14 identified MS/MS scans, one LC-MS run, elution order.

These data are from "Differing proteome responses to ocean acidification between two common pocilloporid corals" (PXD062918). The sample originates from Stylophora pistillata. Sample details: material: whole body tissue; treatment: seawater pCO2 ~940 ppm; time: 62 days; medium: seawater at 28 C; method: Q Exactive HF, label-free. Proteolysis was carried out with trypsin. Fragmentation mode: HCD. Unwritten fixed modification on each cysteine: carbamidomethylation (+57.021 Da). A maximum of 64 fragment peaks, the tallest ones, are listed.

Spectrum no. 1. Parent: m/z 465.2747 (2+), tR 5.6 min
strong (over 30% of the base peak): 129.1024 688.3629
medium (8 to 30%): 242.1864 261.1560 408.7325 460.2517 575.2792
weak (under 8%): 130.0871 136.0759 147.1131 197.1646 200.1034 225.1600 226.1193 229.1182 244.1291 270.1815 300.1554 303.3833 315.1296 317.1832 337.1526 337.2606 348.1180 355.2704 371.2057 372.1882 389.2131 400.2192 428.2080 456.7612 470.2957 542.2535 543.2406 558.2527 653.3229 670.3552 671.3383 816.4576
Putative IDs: {"LKLDAQNK": "99%"}
PTMs: none; Bond coverage: 7 of 7; Protein's organism: Stylophora pistillata
What each peak is: 147.1131 [y1], 261.1560 [y2], 389.2131 [y3], 460.2517 [y4], 575.2792 [y5], 688.3629 [y6], 816.4576 [y7], 408.7325 [y7^2+], 242.1864 [b2], 355.2704 [b3], 470.2957 [b4], 129.1024 [y1-H2O], 130.0871 [y1-NH3], 244.1291 [y2-NH3], 371.2057 [y3-H2O], 372.1882 [y3-NH3], 558.2527 [y5-NH3], 670.3552 [y6-H2O], 671.3383 [y6-NH3], 400.2192 [y7-NH3^2+], 225.1600 [b2-NH3], 337.2606 [b3-H2O], 456.7612 [precursor-NH3^2+], 200.1034 [int AQ], 229.1182 [int LD], 300.1554 [int LDA], 315.1296 [int DAQ]

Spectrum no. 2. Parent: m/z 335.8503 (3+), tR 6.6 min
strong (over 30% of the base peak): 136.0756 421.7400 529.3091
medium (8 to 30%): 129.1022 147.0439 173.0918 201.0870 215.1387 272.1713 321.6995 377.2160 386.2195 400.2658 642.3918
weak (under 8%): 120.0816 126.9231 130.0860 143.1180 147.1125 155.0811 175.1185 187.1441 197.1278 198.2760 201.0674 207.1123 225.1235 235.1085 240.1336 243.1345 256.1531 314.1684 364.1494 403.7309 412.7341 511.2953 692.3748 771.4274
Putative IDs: {"YAEIEKPR": "99%"}
PTMs: none; Bond coverage: 7 of 7; Protein's organism: Stylophora pistillata
What each peak is: 175.1185 [y1], 272.1713 [y2], 400.2658 [y3], 529.3091 [y4], 642.3918 [y5], 321.6995 [y5^2+], 771.4274 [y6], 386.2195 [y6^2+], 421.7400 [y7^2+], 235.1085 [b2], 364.1494 [b3], 511.2953 [y4-H2O], 256.1531 [y4-H2O^2+], 377.2160 [y6-H2O^2+], 412.7341 [y7-H2O^2+], 207.1123 [a2], 173.0918 [int AE-CO], 201.0870 [int AE], 215.1387 [int EI-CO], 225.1235 [int EI-H2O], 243.1345 [int EI], 314.1684 [int AEI], 136.0756 [imm Y]

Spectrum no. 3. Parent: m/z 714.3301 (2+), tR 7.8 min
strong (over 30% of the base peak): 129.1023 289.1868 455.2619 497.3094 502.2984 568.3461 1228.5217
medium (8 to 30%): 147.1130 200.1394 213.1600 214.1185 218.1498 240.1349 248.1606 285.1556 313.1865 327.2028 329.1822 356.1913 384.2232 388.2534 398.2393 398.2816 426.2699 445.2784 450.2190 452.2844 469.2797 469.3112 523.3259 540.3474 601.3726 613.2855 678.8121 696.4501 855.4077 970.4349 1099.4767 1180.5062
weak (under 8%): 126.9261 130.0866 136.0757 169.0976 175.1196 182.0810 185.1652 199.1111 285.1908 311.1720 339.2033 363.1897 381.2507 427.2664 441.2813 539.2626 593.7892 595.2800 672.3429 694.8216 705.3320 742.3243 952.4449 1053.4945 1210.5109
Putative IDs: {"AKEEDLEYSDTK": "99%"}
PTMs: none; Bond coverage: 11 of 11; Protein's organism: Stylophora pistillata
What each peak is: 147.1130 [y1], 248.1606 [y2], 363.1897 [y3], 450.2190 [y4], 613.2855 [y5], 742.3243 [y6], 855.4077 [y7], 970.4349 [y8], 1099.4767 [y9], 1228.5217 [y10], 678.8121 [y11^2+], 200.1394 [b2], 329.1822 [b3], 1180.5062 [b10], 129.1023 [y1-H2O], 130.0866 [y1-NH3], 1210.5109 [y10-H2O], 311.1720 [b3-H2O], 705.3320 [precursor-H2O^2+], 136.0757 [imm Y]

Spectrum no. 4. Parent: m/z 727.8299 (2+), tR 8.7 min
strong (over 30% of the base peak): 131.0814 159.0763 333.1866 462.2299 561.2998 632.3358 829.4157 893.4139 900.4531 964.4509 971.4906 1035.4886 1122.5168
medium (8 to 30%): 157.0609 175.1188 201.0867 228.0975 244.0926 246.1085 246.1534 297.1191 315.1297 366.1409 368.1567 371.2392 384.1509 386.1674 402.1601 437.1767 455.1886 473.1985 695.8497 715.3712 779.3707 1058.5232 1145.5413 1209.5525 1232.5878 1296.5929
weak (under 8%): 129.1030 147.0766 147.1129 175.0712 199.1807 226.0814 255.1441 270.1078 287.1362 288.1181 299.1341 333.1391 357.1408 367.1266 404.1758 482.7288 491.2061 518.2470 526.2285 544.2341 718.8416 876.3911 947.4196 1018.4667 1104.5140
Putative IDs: {"SASSSAANM(+15.99)AVESAR": "99%"}
PTMs: oxidation on M9; Bond coverage: 13 of 14; Protein's organism: Stylophora pistillata
What each peak is: 175.1188 [y1], 246.1534 [y2], 333.1866 [y3], 462.2299 [y4], 561.2998 [y5], 632.3358 [y6], 779.3707 [y7], 893.4139 [y8], 964.4509 [y9], 482.7288 [y9^2+], 1035.4886 [y10], 518.2470 [y10^2+], 1122.5168 [y11], 1209.5525 [y12], 1296.5929 [y13], 159.0763 [b2], 246.1085 [b3], 333.1391 [b4], 491.2061 [b6], 715.3712 [y7-CH4SO], 829.4157 [y8-CH4SO], 876.3911 [y8-NH3], 900.4531 [y9-CH4SO], 947.4196 [y9-NH3], 971.4906 [y10-CH4SO], 1018.4667 [y10-NH3], 1058.5232 [y11-CH4SO], 1104.5140 [y11-H2O], 1232.5878 [y13-CH4SO], 228.0975 [b3-H2O], 315.1297 [b4-H2O], 402.1601 [b5-H2O], 473.1985 [b6-H2O], 544.2341 [b7-H2O], 131.0814 [a2], 147.0766 [int SS-CO], 157.0609 [int SS-H2O], 175.0712 [int SS], 270.1078 [int ESA-H2O], 288.1181 [int ESA]

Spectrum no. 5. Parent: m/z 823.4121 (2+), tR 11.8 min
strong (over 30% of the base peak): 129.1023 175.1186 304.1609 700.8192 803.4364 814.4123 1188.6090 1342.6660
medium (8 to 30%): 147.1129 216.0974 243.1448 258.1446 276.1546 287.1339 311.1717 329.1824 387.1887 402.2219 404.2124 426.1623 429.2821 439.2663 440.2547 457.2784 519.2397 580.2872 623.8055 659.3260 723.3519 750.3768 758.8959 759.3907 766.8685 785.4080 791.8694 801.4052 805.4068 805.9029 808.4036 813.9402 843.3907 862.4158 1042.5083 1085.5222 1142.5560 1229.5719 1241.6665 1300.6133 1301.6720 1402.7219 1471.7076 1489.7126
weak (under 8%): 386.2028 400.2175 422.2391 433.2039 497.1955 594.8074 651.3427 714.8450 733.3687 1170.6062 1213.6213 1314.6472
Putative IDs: {"ISQASGPSDTLREER": "99%"}
PTMs: none; Bond coverage: 9 of 14; Protein's organism: Stylophora pistillata
What each peak is: 175.1186 [y1], 304.1609 [y2], 433.2039 [y3], 803.4364 [y6], 580.2872 [y10^2+], 623.8055 [y11^2+], 659.3260 [y12^2+], 723.3519 [y13^2+], 766.8685 [y14^2+], 329.1824 [b3], 400.2175 [b4], 843.3907 [b9], 1213.6213 [b12], 1342.6660 [b13], 1471.7076 [b14], 287.1339 [y2-NH3], 1085.5222 [y9-NH3], 1142.5560 [y10-NH3], 1229.5719 [y11-NH3], 1300.6133 [y12-NH3], 714.8450 [y13-NH3^2+], 311.1717 [b3-H2O], 814.4123 [precursor-H2O^2+], 216.0974 [int SQ]

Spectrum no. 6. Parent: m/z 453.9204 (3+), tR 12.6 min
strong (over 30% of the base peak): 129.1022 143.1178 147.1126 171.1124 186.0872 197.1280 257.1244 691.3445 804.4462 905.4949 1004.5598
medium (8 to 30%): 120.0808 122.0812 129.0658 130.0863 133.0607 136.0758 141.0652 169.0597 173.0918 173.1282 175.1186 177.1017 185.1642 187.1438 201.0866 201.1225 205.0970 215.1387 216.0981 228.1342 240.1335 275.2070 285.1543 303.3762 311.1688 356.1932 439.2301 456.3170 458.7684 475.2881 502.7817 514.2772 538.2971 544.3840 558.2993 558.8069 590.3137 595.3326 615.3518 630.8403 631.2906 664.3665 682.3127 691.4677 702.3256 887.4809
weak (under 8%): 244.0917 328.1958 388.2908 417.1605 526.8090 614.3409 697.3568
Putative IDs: {"VAGQVTLTDAEKK": "99%"}
PTMs: none; Bond coverage: 10 of 12; Protein's organism: Stylophora pistillata
What each peak is: 147.1126 [y1], 275.2070 [y2], 475.2881 [y4], 590.3137 [y5], 804.4462 [y7], 905.4949 [y8], 1004.5598 [y9], 502.7817 [y9^2+], 630.8403 [y12^2+], 171.1124 [b2], 228.1342 [b3], 356.1932 [b4], 129.1022 [y1-H2O], 130.0863 [y1-NH3], 887.4809 [y8-H2O], 558.2993 [y10-NH3^2+], 538.2971 [b6-H2O], 143.1178 [a2], 328.1958 [a4], 129.0658 [int AG], 173.0918 [int AE-CO], 173.1282 [int VT-CO], 186.0872 [int GQ], 187.1438 [int TL-CO], 197.1280 [int TL-H2O], 201.0866 [int AE], 201.1225 [int VT], 215.1387 [int TL], 257.1244 [int AGQ], 285.1543 [int GQV], 417.1605 [int TDAE]

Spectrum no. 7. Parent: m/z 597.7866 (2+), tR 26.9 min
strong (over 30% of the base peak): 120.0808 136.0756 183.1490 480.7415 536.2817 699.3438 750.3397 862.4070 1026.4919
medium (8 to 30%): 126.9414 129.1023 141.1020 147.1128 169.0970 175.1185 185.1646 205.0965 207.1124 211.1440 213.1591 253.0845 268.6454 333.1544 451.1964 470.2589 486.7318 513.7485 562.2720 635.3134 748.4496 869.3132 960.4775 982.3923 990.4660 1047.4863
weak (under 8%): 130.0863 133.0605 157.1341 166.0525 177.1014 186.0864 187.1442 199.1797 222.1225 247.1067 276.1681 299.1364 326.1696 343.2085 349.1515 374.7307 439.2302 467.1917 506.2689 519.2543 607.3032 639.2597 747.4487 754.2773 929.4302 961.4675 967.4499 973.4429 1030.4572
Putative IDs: {"FGQYYPYTR": "90%"}
PTMs: none; Bond coverage: 8 of 8; Protein's organism: Stylophora pistillata
What each peak is: 175.1185 [y1], 276.1681 [y2], 439.2302 [y3], 536.2817 [y4], 268.6454 [y4^2+], 699.3438 [y5], 862.4070 [y6], 990.4660 [y7], 1047.4863 [y8], 205.0965 [b2], 333.1544 [b3], 519.2543 [y4-NH3], 973.4429 [y7-NH3], 486.7318 [y7-H2O^2+], 1030.4572 [y8-NH3], 177.1014 [a2], 186.0864 [int GQ], 349.1515 [int GQY], 120.0808 [imm F], 136.0756 [imm Y]

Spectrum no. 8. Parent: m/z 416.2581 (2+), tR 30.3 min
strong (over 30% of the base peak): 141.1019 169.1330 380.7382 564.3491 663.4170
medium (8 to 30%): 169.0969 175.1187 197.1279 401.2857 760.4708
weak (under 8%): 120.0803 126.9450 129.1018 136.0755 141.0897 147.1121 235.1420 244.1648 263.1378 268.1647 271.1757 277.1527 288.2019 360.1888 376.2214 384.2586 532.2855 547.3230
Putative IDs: {"APVYLLR": "99%"}
PTMs: none; Bond coverage: 6 of 6; Protein's organism: Stylophora pistillata
What each peak is: 175.1187 [y1], 288.2019 [y2], 401.2857 [y3], 564.3491 [y4], 663.4170 [y5], 760.4708 [y6], 380.7382 [y6^2+], 169.0969 [b2], 268.1647 [b3], 271.1757 [y2-NH3], 384.2586 [y3-NH3], 547.3230 [y4-NH3], 141.1019 [a2], 169.1330 [int PV-CO], 197.1279 [int PV], 235.1420 [int VY-CO], 263.1378 [int VY], 277.1527 [int YL], 360.1888 [int PVY], 376.2214 [int VYL], 136.0755 [imm Y]

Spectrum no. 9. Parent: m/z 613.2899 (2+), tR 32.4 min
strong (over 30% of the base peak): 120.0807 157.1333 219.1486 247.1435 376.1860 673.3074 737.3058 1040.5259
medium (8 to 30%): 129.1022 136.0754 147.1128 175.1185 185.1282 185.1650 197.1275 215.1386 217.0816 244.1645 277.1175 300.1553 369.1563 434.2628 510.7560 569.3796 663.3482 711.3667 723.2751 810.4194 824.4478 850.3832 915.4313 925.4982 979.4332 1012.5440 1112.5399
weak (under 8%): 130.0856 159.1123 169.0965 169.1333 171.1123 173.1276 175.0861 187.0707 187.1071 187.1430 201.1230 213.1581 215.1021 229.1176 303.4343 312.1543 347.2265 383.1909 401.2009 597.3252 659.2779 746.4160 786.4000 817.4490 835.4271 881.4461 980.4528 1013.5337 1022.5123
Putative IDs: {"VFEIPGM(+15.99)TCR": "90%"}
PTMs: oxidation on M7; Bond coverage: 4 of 9; Protein's organism: Stylophora pistillata
What each peak is: 175.1185 [y1], 737.3058 [y6], 369.1563 [y6^2+], 850.3832 [y7], 979.4332 [y8], 247.1435 [b2], 376.1860 [b3], 673.3074 [y6-CH4SO], 915.4313 [y8-CH4SO], 219.1486 [a2], 120.0807 [imm F]

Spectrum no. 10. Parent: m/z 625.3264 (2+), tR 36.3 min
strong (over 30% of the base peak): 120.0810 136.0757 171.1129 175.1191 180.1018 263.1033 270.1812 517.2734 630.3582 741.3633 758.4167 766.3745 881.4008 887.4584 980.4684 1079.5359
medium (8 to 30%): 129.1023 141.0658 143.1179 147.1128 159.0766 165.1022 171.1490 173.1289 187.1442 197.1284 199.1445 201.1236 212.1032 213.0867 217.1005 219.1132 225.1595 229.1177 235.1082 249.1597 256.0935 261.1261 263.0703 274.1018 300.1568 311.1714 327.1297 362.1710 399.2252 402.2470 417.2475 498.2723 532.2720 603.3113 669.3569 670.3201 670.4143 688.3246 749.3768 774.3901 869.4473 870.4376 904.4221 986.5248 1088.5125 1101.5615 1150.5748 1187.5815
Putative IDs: {"VAVVDYADIER": "99%"}
PTMs: none; Bond coverage: 9 of 10; Protein's organism: Stylophora pistillata
What each peak is: 175.1191 [y1], 417.2475 [y3], 532.2720 [y4], 603.3113 [y5], 766.3745 [y6], 881.4008 [y7], 980.4684 [y8], 1079.5359 [y9], 1150.5748 [y10], 171.1129 [b2], 270.1812 [b3], 143.1179 [a2], 300.1568 [int ADI], 136.0757 [imm Y]

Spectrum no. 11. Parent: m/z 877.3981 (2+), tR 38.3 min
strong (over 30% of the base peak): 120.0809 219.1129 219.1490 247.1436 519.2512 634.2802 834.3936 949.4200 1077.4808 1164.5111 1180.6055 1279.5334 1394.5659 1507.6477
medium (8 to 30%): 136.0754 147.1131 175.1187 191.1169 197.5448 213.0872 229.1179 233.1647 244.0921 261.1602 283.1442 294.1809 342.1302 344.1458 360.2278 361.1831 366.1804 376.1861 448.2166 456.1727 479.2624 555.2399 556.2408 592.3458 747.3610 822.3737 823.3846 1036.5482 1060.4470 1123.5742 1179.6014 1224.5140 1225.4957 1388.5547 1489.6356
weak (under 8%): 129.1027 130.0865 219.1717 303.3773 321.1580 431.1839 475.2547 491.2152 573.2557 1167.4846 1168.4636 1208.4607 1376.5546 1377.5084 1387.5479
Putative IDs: {"VFLDDSQDSLDASGER": "99%"}
PTMs: none; Bond coverage: 13 of 15; Protein's organism: Stylophora pistillata
What each peak is: 175.1187 [y1], 361.1831 [y3], 448.2166 [y4], 519.2512 [y5], 634.2802 [y6], 747.3610 [y7], 834.3936 [y8], 949.4200 [y9], 1077.4808 [y10], 1164.5111 [y11], 1279.5334 [y12], 1394.5659 [y13], 1507.6477 [y14], 247.1436 [b2], 360.2278 [b3], 475.2547 [b4], 431.1839 [y4-NH3], 1060.4470 [y10-NH3], 1376.5546 [y13-H2O], 1489.6356 [y14-H2O], 219.1490 [a2], 229.1179 [int LD], 233.1647 [int FL-CO], 244.0921 [int QD], 261.1602 [int FL], 344.1458 [int LDD], 376.1861 [int FLD], 491.2152 [int FLDD], 120.0809 [imm F]

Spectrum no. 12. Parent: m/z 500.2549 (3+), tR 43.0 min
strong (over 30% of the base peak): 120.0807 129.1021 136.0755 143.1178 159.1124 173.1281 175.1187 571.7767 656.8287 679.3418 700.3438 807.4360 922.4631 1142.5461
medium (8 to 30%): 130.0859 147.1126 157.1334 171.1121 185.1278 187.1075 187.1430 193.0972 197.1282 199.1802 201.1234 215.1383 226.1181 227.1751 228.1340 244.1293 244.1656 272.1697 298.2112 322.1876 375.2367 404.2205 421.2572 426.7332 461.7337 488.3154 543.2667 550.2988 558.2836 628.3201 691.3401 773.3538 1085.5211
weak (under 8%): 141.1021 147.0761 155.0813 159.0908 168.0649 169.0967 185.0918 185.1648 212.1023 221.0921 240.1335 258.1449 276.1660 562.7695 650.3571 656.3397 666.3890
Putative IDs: {"VSGIGYDKEEVFR": "99%"}
PTMs: none; Bond coverage: 12 of 12; Protein's organism: Stylophora pistillata
What each peak is: 175.1187 [y1], 322.1876 [y2], 421.2572 [y3], 550.2988 [y4], 679.3418 [y5], 807.4360 [y6], 404.2205 [y6^2+], 922.4631 [y7], 461.7337 [y7^2+], 1085.5211 [y8], 543.2667 [y8^2+], 1142.5461 [y9], 571.7767 [y9^2+], 628.3201 [y10^2+], 656.8287 [y11^2+], 700.3438 [y12^2+], 187.1075 [b2], 244.1293 [b3], 562.7695 [y9-H2O^2+], 691.3401 [y12-H2O^2+], 169.0967 [b2-H2O], 226.1181 [b3-H2O], 159.1124 [a2], 143.1178 [int GI-CO], 171.1121 [int GI], 193.0972 [int GY-CO], 221.0921 [int GY], 228.1340 [int GIG], 240.1335 [int KE-H2O], 258.1449 [int KE], 120.0807 [imm F], 136.0755 [imm Y]

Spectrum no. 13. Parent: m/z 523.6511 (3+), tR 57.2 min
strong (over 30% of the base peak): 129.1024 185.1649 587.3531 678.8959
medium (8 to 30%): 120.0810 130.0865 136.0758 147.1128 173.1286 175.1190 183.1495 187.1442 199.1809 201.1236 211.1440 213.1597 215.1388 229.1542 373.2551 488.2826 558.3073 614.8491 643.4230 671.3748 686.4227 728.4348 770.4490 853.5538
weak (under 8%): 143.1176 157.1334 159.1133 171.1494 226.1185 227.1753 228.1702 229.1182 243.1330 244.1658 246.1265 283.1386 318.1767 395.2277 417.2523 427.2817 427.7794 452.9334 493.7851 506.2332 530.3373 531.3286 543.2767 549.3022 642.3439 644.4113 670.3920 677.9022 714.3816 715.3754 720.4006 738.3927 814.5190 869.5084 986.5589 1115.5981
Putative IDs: {"IVKLEGDKVVDVVR": "99%"}
PTMs: none; Bond coverage: 11 of 13; Protein's organism: Stylophora pistillata
What each peak is: 175.1190 [y1], 373.2551 [y3], 488.2826 [y4], 587.3531 [y5], 686.4227 [y6], 814.5190 [y7], 986.5589 [y9], 493.7851 [y9^2+], 1115.5981 [y10], 558.3073 [y10^2+], 614.8491 [y11^2+], 678.8959 [y12^2+], 452.9334 [y12^3+], 728.4348 [y13^2+], 213.1597 [b2], 549.3022 [y10-H2O^2+], 185.1649 [a2]

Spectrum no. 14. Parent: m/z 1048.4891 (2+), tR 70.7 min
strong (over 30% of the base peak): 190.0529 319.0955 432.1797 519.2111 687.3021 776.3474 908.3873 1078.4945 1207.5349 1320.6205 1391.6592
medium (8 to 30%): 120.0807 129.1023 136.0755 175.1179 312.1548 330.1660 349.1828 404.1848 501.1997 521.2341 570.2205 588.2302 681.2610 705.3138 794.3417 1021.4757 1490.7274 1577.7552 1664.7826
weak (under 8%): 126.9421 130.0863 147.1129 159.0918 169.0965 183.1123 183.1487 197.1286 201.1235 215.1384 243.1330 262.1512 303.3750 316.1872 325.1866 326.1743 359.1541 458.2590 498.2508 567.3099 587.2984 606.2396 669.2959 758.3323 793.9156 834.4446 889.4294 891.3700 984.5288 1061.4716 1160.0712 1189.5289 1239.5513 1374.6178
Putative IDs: {"(+42.01)-M(+15.99)ELSSVAIEGLNLCGDSSR": "99%"}
PTMs: acetylation on the N-terminus and oxidation on M1; Bond coverage: 17 of 18; Protein's organism: Stylophora pistillata
What each peak is: 175.1179 [y1], 262.1512 [y2], 349.1828 [y3], 521.2341 [y5], 681.2610 [y6], 794.3417 [y7], 908.3873 [y8], 1021.4757 [y9], 1078.4945 [y10], 1207.5349 [y11], 1320.6205 [y12], 1391.6592 [y13], 1490.7274 [y14], 1577.7552 [y15], 1664.7826 [y16], 190.0529 [b1], 319.0955 [b2], 432.1797 [b3], 519.2111 [b4], 606.2396 [b5], 705.3138 [b6], 776.3474 [b7], 889.4294 [b8], 891.3700 [y8-NH3], 1061.4716 [y10-NH3], 1189.5289 [y11-H2O], 1374.6178 [y13-NH3], 501.1997 [b4-H2O], 588.2302 [b5-H2O], 687.3021 [b6-H2O], 758.3323 [b7-H2O], 404.1848 [a3], 183.1123 [int LS-H2O], 201.1235 [int LS], 215.1384 [int EL-CO], 243.1330 [int EL], 312.1548 [int ELS-H2O], 330.1660 [int ELS]